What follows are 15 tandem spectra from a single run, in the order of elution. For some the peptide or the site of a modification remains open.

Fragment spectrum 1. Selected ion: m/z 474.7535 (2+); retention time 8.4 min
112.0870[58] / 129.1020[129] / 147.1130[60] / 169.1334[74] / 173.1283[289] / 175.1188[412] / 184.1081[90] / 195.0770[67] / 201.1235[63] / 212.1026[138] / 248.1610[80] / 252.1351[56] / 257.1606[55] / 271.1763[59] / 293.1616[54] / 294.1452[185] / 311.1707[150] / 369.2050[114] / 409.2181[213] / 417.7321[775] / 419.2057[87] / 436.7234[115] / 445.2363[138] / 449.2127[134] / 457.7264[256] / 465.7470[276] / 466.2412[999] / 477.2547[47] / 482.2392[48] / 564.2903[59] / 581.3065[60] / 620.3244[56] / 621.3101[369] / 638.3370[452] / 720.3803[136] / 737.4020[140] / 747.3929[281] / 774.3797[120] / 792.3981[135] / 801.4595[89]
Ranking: {"NPVGSYRR": 0.99}
Peak labels:
112.09  imm(R-17)
175.12  y1
184.11  a2
195.08  b2-17
212.10  b2
293.16  b3-18
294.15  b3-17
311.17  b3
369.21  y6(2+)
409.22  y7-17(2+)
417.73  y7(2+)
465.75  precursor-18(2+)
466.24  precursor-17(2+)
477.25  y3-17
564.29  y4-17
620.32  y5-18
621.31  y5-17
638.34  y5
720.38  y6-17
737.40  y6

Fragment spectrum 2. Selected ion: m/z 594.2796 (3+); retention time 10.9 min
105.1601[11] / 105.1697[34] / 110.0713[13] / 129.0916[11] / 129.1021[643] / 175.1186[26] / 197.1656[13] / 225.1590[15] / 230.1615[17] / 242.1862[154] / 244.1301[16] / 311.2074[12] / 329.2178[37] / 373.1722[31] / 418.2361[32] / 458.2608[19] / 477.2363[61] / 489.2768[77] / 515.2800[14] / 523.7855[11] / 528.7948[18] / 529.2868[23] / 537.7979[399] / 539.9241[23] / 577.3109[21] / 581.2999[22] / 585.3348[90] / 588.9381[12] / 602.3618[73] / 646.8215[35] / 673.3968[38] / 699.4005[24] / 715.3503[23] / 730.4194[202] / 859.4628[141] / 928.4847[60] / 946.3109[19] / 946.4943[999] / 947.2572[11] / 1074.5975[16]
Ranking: {"YGMHMDAASTAADKRR": 0.90}
Peak labels:
110.07  imm(H)
175.12  y1
230.16  y3(2+)
477.24  y13(3+)
523.79  y10(2+)
539.92  y15(3+)
581.30  y11(2+)
646.82  y12(2+)
715.35  y13(2+)
Apparently also in the isolation window: IKSEGAIASGVR, charge 2, m/z 594.34; its peaks: b2 242.19, b3 329.22, b4 458.26, y5 489.28, b5 515.28, y6 602.36, y7 673.40, b7 699.40, y8 730.42, y9 859.46, y10 946.49

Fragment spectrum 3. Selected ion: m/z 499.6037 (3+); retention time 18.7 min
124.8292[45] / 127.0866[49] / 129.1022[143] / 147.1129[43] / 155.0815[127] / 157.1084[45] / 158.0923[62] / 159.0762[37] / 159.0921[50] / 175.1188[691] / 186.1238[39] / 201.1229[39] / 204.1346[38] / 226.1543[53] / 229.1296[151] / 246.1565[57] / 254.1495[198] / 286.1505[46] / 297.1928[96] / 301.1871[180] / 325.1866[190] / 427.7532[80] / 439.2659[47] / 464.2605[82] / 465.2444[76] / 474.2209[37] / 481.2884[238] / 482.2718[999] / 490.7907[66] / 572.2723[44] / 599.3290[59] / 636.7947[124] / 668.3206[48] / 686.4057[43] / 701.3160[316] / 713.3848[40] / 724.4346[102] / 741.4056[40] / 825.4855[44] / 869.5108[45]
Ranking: {"ADIDEKTPLNVPGK": 0.90}
Peak labels:
129.10  y1-18
147.11  y1
159.08  a2
186.12  y2-18
204.13  y2
301.19  y3
599.33  y11(2+)
713.38  y13(2+)
724.43  y7
825.49  y8

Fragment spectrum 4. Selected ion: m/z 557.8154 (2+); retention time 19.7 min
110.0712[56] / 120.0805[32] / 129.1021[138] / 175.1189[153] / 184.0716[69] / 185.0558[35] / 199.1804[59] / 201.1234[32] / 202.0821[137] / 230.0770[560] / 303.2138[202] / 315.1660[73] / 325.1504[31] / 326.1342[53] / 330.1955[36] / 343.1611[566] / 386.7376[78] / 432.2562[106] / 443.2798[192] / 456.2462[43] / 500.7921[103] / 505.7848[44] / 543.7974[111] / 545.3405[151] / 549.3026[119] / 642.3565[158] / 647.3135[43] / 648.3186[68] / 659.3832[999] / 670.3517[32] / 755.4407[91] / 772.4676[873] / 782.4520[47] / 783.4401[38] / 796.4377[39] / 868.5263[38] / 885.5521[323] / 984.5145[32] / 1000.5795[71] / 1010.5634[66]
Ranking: {"NDLINLEKR": 0.99}
Peak labels:
175.12  y1
202.08  a2
230.08  b2
303.21  y2
315.17  a3
325.15  b3-18
326.13  b3-17
330.20  y5(2+)
343.16  b3
386.74  y6(2+)
432.26  y3
443.28  y7(2+)
456.25  b4
500.79  y8(2+)
545.34  y4
549.30  precursor-17(2+)
642.36  y5-17
659.38  y5
755.44  y6-17
772.47  y6
868.53  y7-17
885.55  y7
1000.58  y8

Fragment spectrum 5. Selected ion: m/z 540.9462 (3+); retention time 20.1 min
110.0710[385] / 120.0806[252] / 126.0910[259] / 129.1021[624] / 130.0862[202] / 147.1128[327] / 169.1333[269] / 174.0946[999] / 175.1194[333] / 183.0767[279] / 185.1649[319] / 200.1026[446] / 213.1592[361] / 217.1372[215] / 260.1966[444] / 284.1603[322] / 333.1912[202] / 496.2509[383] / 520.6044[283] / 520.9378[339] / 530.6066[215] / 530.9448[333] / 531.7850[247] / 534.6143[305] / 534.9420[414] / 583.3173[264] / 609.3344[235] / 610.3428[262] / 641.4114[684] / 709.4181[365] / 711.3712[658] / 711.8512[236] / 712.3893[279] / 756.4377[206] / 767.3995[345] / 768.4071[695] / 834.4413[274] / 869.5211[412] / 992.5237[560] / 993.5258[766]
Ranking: {"AQAALEDYNKAADLK": 0.60}
Peak labels:
129.10  y1-18
130.09  y1-17
147.11  y1
183.08  b2-17
200.10  b2
260.20  y2
534.94  precursor-18(3+)
711.37  y13(2+)

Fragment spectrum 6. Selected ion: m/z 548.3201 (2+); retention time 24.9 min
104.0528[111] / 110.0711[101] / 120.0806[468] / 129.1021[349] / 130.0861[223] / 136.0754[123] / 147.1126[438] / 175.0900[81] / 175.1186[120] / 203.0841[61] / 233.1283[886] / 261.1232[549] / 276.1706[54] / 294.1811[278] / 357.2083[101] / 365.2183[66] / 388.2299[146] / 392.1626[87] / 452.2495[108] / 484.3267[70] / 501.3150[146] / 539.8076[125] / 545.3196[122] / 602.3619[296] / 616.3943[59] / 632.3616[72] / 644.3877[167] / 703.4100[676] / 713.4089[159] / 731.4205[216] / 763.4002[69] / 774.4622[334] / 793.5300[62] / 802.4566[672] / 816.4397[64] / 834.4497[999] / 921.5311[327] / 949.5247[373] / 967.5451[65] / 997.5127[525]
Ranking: {"RQFLVSAFK": 0.99}
Peak labels:
120.08  imm(F)
129.10  y1-18
130.09  y1-17
147.11  y1
276.17  y2-18
294.18  y2
357.21  b6-18(2+)
365.22  y3
452.25  y4
539.81  precursor-17(2+)
545.32  b4
616.39  a5
644.39  b5
713.41  b6-18
731.42  b6
774.46  a7
802.46  b7
921.53  a8
949.52  b8

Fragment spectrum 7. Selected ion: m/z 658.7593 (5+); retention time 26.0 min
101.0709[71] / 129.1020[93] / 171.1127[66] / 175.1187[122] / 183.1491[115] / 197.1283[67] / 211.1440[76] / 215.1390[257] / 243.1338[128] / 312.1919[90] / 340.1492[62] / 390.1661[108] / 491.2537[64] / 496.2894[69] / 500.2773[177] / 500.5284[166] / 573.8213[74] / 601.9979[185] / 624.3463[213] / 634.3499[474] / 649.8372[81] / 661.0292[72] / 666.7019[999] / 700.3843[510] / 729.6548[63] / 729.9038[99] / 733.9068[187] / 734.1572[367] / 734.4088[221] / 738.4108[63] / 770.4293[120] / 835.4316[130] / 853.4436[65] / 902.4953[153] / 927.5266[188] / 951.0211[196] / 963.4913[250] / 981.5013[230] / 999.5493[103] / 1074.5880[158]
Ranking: {"ELDPRLEQPLTPPPHIVRPLTEEETARR": 0.90}
Peak labels:
101.07  imm(Q)
175.12  y1
183.15  internal PL-28
211.14  internal PL
215.14  a2
243.13  b2
312.19  internal PLT
340.15  b3-18
491.25  b8(2+)
496.29  internal PRLE
602.00  y15(3+)
624.35  internal PRLEQ
634.35  y16(3+)
666.70  y17(3+)
700.38  y18(3+)
770.43  y20(3+)
835.43  b7-18
853.44  b7
902.50  y15(2+)
951.02  y16(2+)
981.50  b8
999.55  y17(2+)

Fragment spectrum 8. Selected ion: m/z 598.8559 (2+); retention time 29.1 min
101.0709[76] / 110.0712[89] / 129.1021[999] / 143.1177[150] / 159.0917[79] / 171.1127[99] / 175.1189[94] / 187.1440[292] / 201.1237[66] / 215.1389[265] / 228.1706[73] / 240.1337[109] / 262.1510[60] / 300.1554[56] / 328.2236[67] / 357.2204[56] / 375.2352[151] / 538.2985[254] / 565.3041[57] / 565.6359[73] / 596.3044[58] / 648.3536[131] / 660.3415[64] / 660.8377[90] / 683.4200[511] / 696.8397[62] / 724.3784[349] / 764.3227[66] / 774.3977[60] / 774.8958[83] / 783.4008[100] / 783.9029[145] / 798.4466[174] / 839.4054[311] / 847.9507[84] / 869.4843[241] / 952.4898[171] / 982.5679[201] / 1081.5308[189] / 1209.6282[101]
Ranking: {"TLLADPVAAAVR": 0.90}
Peak labels:
175.12  y1
187.14  a2
215.14  b2
300.16  internal LAD
328.22  b3
683.42  y7
798.45  y8
869.48  y9
982.57  y10
Apparently also in the isolation window: VKEVQKEIDWYLSR, charge 3, m/z 598.32; its peaks: b2 228.17, y2 262.15, y3 375.24, y4 538.30, y5 724.38, y6 839.41, y7 952.49, y8 1081.53, y9 1209.63

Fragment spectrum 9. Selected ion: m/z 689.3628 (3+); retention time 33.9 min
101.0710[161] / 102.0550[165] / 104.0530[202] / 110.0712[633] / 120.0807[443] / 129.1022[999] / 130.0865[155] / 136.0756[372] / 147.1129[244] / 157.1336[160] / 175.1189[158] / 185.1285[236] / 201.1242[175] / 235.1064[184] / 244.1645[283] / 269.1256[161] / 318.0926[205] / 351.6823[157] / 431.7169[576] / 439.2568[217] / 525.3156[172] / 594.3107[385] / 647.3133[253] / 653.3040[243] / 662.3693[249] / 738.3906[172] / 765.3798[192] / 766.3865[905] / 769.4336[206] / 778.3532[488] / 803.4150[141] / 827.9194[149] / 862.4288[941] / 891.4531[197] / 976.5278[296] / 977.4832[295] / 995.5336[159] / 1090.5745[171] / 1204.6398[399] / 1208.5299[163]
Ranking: {"RADYFLPLLDPGNPAHNR": 0.90}
Peak labels:
110.07  imm(H)
120.08  imm(F)
136.08  imm(Y)
175.12  y1
269.13  internal PGN
431.72  y8(2+)
439.26  internal PLLD
594.31  y5
653.30  b5
738.39  a6
765.38  y7
766.39  b6
862.43  y8
976.53  b8
1204.64  b10

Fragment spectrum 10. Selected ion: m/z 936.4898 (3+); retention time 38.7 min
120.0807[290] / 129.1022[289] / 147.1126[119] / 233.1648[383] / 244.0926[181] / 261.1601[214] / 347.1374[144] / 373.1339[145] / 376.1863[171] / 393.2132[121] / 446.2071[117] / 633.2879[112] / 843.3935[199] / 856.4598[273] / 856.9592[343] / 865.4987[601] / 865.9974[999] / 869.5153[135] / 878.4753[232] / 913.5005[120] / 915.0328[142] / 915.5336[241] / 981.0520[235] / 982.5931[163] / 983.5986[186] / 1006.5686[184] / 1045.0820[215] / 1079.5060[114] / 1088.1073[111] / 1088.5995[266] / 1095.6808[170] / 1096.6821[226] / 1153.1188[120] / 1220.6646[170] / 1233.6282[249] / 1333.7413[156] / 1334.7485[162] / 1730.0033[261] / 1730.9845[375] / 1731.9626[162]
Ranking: {"LFDQESGAMVPVTVIDVKGNTFAQIK": 0.90}
Peak labels:
120.08  imm(F)
129.10  y1-18
147.11  y1
233.16  a2
261.16  b2
347.14  internal SGAM
373.13  internal DQE
376.19  b3
633.29  b5
865.50  y16(2+)
866.00  y16(2+) M+1
878.48  y8
915.03  y17(2+)
915.53  y17(2+) M+1
1006.57  y9
1088.11  y21(2+)
1088.60  y10-17
1220.66  y11
1333.74  y12
1334.75  y12 M+1
1730.00  y16

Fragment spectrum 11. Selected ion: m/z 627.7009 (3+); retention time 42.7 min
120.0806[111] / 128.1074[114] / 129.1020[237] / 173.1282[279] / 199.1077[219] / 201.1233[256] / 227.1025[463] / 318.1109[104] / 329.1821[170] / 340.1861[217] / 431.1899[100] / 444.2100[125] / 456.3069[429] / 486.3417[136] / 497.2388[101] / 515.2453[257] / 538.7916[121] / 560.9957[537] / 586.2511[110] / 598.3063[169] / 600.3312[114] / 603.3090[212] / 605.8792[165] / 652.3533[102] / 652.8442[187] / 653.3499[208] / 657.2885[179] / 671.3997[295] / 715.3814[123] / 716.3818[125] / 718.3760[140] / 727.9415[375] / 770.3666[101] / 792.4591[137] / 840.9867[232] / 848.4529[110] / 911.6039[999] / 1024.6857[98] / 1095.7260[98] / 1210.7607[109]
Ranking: {"VTPEIMDALPSLKLVVR": 0.99}
Peak labels:
173.13  a2
199.11  internal TP
201.12  b2
227.10  internal PE
318.11  internal MDA
340.19  internal PEI
456.31  y8(2+)
486.34  y4
561.00  y15(3+)
586.25  internal PEIMD
605.88  y11(2+)
657.29  internal PEIMDA
671.40  y12(2+)
727.94  y13(2+)
792.46  y14(2+)
840.99  y15(2+)
911.60  y8
1024.69  y9
1095.73  y10
1210.76  y11

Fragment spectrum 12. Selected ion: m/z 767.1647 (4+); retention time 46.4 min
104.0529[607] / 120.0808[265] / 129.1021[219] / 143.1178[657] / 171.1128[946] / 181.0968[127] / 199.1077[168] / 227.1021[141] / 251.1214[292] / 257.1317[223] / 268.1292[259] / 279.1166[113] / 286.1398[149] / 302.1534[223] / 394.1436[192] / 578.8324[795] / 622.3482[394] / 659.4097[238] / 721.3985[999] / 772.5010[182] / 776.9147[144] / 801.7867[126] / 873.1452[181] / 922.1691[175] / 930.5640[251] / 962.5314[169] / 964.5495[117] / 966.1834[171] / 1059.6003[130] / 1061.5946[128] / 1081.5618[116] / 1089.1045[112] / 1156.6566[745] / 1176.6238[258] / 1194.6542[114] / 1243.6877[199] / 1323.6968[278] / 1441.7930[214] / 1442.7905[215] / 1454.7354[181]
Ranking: {"VAMFDVAGVHIELLEPTSPESAIAKAIEK": 0.90}
Peak labels:
104.05  imm(M)
120.08  imm(F)
129.10  y1-18
143.12  a2
171.11  b2
181.10  internal PT-18
199.11  internal PT
227.10  internal EP
251.12  internal MF-28
279.12  internal MF
286.14  internal DVA
302.15  b3
394.14  internal MFD
578.83  y11(2+)
622.35  y12(2+)
659.41  y6
721.40  y14(2+)
772.50  y7
776.91  y15-18(2+)
873.15  y25(3+)
922.17  y26(3+)
930.56  y9
1059.60  y10
1156.66  y11
1243.69  y12
1441.79  y14
1442.79  y14 M+1

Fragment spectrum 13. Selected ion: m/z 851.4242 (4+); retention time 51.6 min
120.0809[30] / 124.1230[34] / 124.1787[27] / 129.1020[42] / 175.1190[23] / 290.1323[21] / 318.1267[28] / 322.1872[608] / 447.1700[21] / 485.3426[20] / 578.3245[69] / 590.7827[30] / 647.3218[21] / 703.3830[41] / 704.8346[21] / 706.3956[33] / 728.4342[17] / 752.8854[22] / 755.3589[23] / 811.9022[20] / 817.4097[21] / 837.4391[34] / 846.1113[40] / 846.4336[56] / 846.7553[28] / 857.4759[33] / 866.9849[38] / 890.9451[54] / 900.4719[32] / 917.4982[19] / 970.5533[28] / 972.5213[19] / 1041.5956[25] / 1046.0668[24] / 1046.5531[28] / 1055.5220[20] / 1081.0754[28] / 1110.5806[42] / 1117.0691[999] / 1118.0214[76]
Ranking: {"FKKEM[Oxidation]EEELLDTLFETACSTALEENPKLK": 0.90}
Peak labels:
120.08  imm(F)
129.10  y1-18
485.34  y4
590.78  b9(2+)
647.32  b10(2+)
704.83  b11(2+)
728.43  y6
752.89  y14(2+)
755.36  b12(2+)
811.90  b13(2+)
817.41  y15(2+)
857.48  y7
890.95  y16(2+)
970.55  y8
1041.60  y9
1055.52  y19(2+)

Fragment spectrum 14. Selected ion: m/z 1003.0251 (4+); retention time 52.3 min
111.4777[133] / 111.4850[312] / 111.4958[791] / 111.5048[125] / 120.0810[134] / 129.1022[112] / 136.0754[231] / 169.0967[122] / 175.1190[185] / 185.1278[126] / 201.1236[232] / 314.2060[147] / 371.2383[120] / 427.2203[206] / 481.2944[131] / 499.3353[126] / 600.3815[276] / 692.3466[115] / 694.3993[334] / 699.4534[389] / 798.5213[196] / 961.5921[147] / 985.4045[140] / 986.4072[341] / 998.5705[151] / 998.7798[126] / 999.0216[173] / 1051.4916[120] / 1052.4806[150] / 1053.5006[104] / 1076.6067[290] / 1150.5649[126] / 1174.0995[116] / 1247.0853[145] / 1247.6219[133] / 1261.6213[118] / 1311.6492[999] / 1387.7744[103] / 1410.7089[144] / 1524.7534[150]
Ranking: {"LAIGYTLDELRNDITRETPACFEPTIDYVVTKVPR": 0.90}
Peak labels:
120.08  imm(F)
136.08  imm(Y)
169.10  internal PA
175.12  y1
185.13  b2
201.12  internal VT
371.24  y3
427.22  internal PTID
481.29  y8(2+)
499.34  y4
600.38  y5
694.40  y12(2+)
699.45  y6
798.52  y7
961.59  y8
998.78  precursor-17(4+)
1076.61  y9
1311.65  b23(2+)
1387.77  y12
1410.71  b25(2+)
1524.75  b27(2+)

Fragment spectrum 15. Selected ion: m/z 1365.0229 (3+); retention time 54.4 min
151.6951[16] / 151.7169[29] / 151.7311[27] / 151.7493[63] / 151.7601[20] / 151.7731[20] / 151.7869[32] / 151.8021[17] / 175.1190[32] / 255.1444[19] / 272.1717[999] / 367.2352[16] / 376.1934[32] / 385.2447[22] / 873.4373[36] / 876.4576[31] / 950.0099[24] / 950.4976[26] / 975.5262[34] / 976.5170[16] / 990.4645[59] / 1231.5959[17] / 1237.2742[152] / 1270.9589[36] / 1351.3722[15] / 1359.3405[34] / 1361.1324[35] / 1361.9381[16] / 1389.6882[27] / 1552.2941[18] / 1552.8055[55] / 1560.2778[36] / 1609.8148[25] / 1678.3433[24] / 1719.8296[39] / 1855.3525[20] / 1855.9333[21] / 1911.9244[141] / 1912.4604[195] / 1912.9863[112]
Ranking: {"LGITPQEHVNNITGQFLALWDRLGISNDGWASTTDPR": 0.60}
Peak labels:
175.12  y1
255.14  y2-17
272.17  y2
367.24  b4-18
385.24  b4
873.44  y16(2+)
876.46  b8
975.53  b9
990.46  y9
1359.34  precursor-17(3+)
1552.29  b28(2+)
1552.81  b28(2+) M+1

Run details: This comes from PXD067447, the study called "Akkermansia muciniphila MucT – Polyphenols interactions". Material from Akkermansia muciniphila ATCC BAA-835 was analysed. The sample: strain: MucT (ATCC BAA-835); material: cells; medium: basal medium; treatment: vehicle control; time: 21 h. Protease used: trypsin. The spectra come from Orbitrap Exploris 480, and fragmentation was by HCD.